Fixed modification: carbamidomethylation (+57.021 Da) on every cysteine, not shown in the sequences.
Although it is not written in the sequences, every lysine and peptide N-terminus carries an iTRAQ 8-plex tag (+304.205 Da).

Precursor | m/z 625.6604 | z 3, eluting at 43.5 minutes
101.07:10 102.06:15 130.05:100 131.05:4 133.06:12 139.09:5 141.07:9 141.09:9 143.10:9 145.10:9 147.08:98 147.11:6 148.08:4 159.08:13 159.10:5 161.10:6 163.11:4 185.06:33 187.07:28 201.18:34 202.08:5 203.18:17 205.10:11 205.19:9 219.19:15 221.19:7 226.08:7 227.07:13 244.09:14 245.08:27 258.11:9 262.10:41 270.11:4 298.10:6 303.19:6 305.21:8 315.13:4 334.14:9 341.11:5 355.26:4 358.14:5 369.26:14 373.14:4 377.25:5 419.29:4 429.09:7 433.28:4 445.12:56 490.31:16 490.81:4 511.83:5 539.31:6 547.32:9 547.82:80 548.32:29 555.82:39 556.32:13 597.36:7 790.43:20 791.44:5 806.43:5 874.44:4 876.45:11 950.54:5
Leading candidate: TFRADGAATYVENR (confidence 85%)
PTMs: only the fixed ones
Bond coverage: 3 of 13
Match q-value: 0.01
Protein: sphingosine kinase (Sphk2, A6JB73)
Protein positions: 99-112
Neutral mass: 1873.959 Da
Residues whose order the peaks leave open: T1-R3, A4-A8, T9-E12, N13-R14
Fragment ions:
547.82,b8^2
145.10,y2^2
355.26,b3^2

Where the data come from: Taxon: Rattus rattus. Sample conditions: material: INS-1E insulinoma cells; strain: INS-1E. Enzymatic digestion was performed using trypsin. Fragmentation: HCD; instrument: LTQ Orbitrap Velos. MS2 resolution: low (0.5 m/z tolerance).